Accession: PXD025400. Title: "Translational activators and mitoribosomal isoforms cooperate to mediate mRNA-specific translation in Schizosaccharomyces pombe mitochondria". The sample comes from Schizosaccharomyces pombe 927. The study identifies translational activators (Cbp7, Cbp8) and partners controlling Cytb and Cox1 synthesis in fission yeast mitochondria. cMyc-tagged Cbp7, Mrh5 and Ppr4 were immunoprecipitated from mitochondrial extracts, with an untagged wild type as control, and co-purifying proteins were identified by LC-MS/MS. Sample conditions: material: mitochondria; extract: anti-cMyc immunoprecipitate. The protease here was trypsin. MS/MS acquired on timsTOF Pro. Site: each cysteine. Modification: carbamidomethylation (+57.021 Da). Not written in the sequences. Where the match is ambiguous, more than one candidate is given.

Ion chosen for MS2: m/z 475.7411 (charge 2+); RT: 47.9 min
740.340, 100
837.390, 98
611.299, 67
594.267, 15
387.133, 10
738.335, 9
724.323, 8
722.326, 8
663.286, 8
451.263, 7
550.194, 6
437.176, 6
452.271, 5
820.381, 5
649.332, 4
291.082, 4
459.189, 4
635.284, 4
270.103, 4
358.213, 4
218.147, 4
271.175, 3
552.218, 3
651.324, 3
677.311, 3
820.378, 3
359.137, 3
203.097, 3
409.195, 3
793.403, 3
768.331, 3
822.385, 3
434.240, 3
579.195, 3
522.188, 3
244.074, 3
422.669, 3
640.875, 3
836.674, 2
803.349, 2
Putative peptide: LPECYIR
P(correct): 99%
Modifications: only the fixed ones | Calculated mass: 949.4691 Da | Precursor error: -1.6 ppm | Backbone bonds with an ion: 5 of 6 | Protein match: LSM complex subunit lsm4 (lsm4, O14352) | Protein positions: 56-62 | Taxon: Schizosaccharomyces pombe
Assigned peaks:
271.175  y2-NH3
387.133  int. PEC
434.240  y3-NH3
451.263  y3
550.194  int. PECY
594.267  y4-NH3
611.299  y4
635.284  a5
663.286  b5
722.326  y5-H2O
740.340  y5
820.378  y6-NH3
837.390  y6